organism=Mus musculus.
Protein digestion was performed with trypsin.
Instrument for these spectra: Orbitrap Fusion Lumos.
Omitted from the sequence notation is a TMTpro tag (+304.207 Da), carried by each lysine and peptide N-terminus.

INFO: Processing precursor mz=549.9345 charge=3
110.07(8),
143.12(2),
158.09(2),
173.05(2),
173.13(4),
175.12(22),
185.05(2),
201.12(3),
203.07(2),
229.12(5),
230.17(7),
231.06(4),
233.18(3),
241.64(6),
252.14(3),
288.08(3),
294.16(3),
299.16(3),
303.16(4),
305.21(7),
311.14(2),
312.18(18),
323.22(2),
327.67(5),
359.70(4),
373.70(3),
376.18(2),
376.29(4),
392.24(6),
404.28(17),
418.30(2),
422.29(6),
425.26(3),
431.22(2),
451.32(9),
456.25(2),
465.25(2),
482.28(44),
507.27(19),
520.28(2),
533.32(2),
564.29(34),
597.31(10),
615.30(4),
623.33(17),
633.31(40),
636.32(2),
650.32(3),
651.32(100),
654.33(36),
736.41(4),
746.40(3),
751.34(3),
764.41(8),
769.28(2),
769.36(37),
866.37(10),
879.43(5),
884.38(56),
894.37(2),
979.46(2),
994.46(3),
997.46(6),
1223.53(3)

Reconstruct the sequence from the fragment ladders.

For the precursor at m/z 549.9345 in charge state 3+, the neutral mass is 1646.782 Da.

y series, C-terminal end first, starting from the mass of water plus a proton (19.018):
y1 175.12: +156.10 = R
y2 312.18: +137.06 = H
y3 425.26: +113.08 = L/I
y4 482.28: +57.02 = G
y5 597.31: +115.03 = D
y6 654.33: +57.02 = G
y7 769.36: +115.03 = D
y8 884.38: +115.02 = D
y9 997.46: +113.08 = L/I
The last y ion falls 650.33 short of MH+, which corresponds to a stretch that the mass alone does not identify

Starting from a proton (1.007), the b series reads from the N-terminus:
b1 392.24: +391.23 = S with the terminal +304.21
b2 507.27: +115.03 = D
b3 564.29: +57.02 = G
b4 651.32: +87.03 = S
b5 764.41: +113.09 = L/I
b6 879.43: +115.02 = D
b7 994.46: +115.03 = D
b? 1223.53: +229.07 = a gap, perhaps D + N
Final b -> MH+ less water: 406.25 = a stretch that the mass alone does not identify

With a calculated mass of 1646.782 Da, SDGSLDDGDGIHR is the matched peptide. Note that the steps do not separate L from I.

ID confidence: 0.99
Ion assignments:
| m/z | ion |
|---|---|
| 651.32 | b4 |
| 884.38 | y8 |
| 482.28 | y4 |
| 633.31 | b4-H2O |
| 769.36 | y7 |
| 654.33 | y6 |
| 564.29 | b3 |
| 175.12 | y1 |
| 507.27 | b2 |
| 312.18 | y2 |
| 623.33 | a4 |
| 866.37 | y8-H2O |
| 597.31 | y5 |
| 110.07 | immonium H |
| 764.41 | b5 |
| 305.21 | tag ion |
| 997.46 | y9 |
| 392.24 | b1 |
| 241.64 | y4++ |
| 327.67 | y6++ |
| 879.43 | b6 |
| 229.12 | internal LD |
| 736.41 | a5 |
| 231.06 | internal DD |
| 173.13 | internal SL-CO |
| 201.12 | internal SL |
| 425.26 | y3 |
| 746.40 | b5-H2O |
| 751.34 | y7-H2O |
| 299.16 | y5++ |
| 1223.53 | b10 |
| 288.08 | internal DDG |
| 994.46 | b7 |
| 636.32 | y6-H2O |
| 376.18 | y7-H2O++ |
| 203.07 | internal DD-CO |
| 158.09 | y1-NH3 |
| 173.05 | internal DG |
| 979.46 | y9-H2O |
| 465.25 | y4-NH3 |